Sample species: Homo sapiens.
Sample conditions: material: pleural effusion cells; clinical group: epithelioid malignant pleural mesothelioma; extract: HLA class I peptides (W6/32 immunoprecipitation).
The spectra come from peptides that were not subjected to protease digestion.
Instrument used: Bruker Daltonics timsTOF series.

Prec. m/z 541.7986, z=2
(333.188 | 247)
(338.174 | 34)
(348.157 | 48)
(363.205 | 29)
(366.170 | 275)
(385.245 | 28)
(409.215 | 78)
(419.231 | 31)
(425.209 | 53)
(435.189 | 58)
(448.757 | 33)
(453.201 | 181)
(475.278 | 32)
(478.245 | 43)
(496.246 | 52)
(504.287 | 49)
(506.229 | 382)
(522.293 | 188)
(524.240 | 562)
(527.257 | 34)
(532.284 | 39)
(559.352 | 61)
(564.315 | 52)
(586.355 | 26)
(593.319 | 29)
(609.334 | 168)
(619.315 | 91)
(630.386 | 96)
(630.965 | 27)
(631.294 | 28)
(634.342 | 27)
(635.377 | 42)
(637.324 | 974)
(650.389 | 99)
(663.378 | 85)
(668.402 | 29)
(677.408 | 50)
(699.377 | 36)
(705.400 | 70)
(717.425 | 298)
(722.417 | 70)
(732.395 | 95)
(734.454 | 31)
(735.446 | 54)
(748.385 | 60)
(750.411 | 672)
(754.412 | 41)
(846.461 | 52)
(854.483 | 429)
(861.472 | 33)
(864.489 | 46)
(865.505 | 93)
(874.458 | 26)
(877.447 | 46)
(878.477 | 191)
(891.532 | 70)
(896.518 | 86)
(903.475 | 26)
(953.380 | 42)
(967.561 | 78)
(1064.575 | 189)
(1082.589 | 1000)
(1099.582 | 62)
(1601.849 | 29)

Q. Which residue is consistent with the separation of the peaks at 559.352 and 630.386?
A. Measured gap 71.034 versus residue mass 71.037: a match to alanine (A).

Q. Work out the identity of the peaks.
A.
y2 333.188
a3 338.174
b3-H2O 348.157
b3 366.170
internal-SAIL 385.245
internal-LHSA 409.215
y7-NH3++ 419.231
a4 425.209
b4-H2O 435.189
b4 453.201
y8-H2O++ 475.278
a5 496.246
b5-H2O 506.229
b5 524.240
y4 559.352
a6 609.334
b6-H2O 619.315
y5 630.386
b6 637.324
y6 717.425
a7 722.417
b7-H2O 732.395
b7 750.411
y7 854.483
b8-NH3 861.472
b8 878.477
y8 967.561
parent 1082.589

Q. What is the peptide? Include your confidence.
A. DLHSAILKW - very high, 99%

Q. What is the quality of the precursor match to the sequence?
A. From the calculated m/z, 541.8033, an error of -8.7 ppm follows.

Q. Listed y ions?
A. y2, y4, y5, y6, y7 and y8.

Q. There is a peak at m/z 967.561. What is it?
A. Assignment for m/z 967.561: y8, i.e. the last 8 residues (LHSAILKW), charge 1+.